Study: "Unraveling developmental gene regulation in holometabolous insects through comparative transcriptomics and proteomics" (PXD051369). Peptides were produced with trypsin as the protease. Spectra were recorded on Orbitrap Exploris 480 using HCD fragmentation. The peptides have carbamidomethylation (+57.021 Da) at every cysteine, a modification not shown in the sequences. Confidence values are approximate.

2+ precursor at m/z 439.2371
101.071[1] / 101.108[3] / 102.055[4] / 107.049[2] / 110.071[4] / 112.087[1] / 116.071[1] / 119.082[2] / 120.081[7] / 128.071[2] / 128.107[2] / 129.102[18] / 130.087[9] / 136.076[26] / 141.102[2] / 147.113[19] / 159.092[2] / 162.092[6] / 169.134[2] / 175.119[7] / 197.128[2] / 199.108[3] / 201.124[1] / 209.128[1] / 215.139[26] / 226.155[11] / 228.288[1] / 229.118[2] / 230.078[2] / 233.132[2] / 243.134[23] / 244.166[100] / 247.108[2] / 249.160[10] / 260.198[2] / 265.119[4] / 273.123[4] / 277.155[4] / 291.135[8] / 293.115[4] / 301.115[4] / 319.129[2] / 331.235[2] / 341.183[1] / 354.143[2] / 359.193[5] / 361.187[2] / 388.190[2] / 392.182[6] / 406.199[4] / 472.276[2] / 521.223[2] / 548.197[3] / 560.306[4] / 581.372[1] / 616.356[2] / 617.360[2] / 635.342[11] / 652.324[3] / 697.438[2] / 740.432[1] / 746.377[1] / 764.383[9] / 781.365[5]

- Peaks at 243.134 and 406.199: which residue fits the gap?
  Between the peaks lies a gap of 163.065, matching tyrosine (Y), for which the residue mass is 163.063.

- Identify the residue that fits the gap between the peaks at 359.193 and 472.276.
  The interval measures 113.083 and matches leucine or isoleucine (L/I), residue mass 113.084.

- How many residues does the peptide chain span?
  The peptide is 7 residues long.

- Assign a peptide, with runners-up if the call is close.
  IEYIDPK (confident)

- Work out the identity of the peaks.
  - imm K, 101.108
- imm E, 102.055
- y(1)-H2O, 129.102
- y(1)-NH3, 130.087
- imm Y, 136.076
- y(1), 147.113
- internal ID-CO, 201.124
- a(2), 215.139
- y(2)-H2O, 226.155
- internal ID, 229.118
- b(2), 243.134
- y(2), 244.166
- internal YI-CO, 249.160
- internal EY-CO, 265.119
- internal YI, 277.155
- internal EY, 293.115
- y(3)-H2O, 341.183
- y(3), 359.193
- b(3)-H2O, 388.190
- internal YID, 392.182
- b(3), 406.199
- y(4), 472.276
- internal EYID, 521.223
- y(5), 635.342
- y(6)-H2O, 746.377
- y(6), 764.383

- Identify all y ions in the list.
  y1, y2, y3, y4, y5 and y6.

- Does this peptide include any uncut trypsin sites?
  None present.